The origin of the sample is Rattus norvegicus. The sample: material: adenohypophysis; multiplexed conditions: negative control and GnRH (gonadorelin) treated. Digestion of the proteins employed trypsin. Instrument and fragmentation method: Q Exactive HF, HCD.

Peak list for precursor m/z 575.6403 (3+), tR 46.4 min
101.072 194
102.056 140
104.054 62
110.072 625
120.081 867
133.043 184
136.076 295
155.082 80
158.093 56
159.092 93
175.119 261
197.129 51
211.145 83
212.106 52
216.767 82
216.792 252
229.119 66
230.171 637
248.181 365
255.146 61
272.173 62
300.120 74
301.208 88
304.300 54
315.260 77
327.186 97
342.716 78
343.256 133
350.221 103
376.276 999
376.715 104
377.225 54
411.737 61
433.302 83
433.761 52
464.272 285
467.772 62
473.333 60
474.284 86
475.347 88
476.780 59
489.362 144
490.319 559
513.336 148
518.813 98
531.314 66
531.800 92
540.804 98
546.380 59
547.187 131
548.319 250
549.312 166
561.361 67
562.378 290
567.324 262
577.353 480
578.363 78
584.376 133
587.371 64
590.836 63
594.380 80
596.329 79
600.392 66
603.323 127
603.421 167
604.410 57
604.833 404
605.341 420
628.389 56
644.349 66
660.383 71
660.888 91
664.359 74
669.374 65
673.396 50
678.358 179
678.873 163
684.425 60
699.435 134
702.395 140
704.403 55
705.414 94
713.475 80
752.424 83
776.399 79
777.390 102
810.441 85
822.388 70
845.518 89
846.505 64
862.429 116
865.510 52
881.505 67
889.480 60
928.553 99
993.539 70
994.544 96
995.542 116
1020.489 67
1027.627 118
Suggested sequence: (tmt)-AYLQGTC(cam)VEWLR 0.90
Modifications: a TMT 6/10/11-plex tag on the N-terminus and carbamidomethylation on C7 | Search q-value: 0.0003 | Residues whose order the peaks leave open: G5-T6, W10-L11
Assignments: {"y1": 175.12, "y3": 474.28, "y4": 603.32, "y5": 702.40, "y6": 862.43, "y8": 1020.49, "b1": 301.21, "b2": 464.27, "b3": 577.35, "b4": 705.41, "y1-NH3": 158.09, "immonium Q": 101.07, "immonium E": 102.06, "immonium C(cam)": 133.04, "immonium Y": 136.08, "immonium W": 159.09, "whole tag": 230.17}